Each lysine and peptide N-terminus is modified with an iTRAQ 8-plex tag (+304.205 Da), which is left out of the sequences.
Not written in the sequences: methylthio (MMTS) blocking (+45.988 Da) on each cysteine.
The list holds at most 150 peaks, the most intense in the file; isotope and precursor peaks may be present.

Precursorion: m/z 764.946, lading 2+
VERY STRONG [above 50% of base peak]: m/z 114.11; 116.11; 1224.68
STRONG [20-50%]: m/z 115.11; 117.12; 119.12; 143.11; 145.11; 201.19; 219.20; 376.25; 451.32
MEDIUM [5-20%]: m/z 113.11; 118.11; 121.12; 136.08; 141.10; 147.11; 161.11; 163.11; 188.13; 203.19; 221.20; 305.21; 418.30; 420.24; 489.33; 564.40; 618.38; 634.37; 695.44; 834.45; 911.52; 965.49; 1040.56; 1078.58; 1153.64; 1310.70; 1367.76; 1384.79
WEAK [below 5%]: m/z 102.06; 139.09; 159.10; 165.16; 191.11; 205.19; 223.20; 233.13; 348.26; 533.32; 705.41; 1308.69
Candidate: ALESEMLK (prob. 99%)
Modified residues: only the fixed ones; Calculated mass: 1527.8792 Da; Bonds covered: 7 of 7; Residues whose order the peaks leave open: none
Assigned peaks: 113.11 is reporter ion | 114.11 is reporter ion | 115.11 is reporter ion | 116.11 is reporter ion | 117.12 is reporter ion | 118.11 is reporter ion | 119.12 is reporter ion | 121.12 is reporter ion | 305.21 is whole tag | 348.26 is a1 | 376.25 is b1 | 451.32 is y1 | 489.33 is b2 | 564.40 is y2 | 618.38 is b3 | 695.44 is y3 | 705.41 is b4 | 834.45 is b5 | 911.52 is y5 | 965.49 is b6 | 1040.56 is y6 | 1078.58 is b7 | 1153.64 is y7

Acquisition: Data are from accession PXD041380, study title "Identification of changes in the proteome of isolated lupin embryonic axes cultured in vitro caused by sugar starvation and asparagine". Organisms in this study: Lupinus albus and Lupinus mutabilis. The study asks how sugar starvation and asparagine feeding change the proteome of lupin embryonic axes, with a focus on lipid breakdown, peroxisomes and autophagy. Embryonic axes of white lupin and Andean lupin were isolated from imbibed seeds and cultured for 96 h in the dark on Heller medium with or without 60 mM sucrose, each with or without 35 mM asparagine. Proteins were compared by multiplexed iTRAQ labelling in three independent experiments. Sample conditions: material: embryonic axes; time: 96 h in vitro culture; medium: Heller medium. Digestion of the proteins employed trypsin. Acquisition was done on Q Exactive.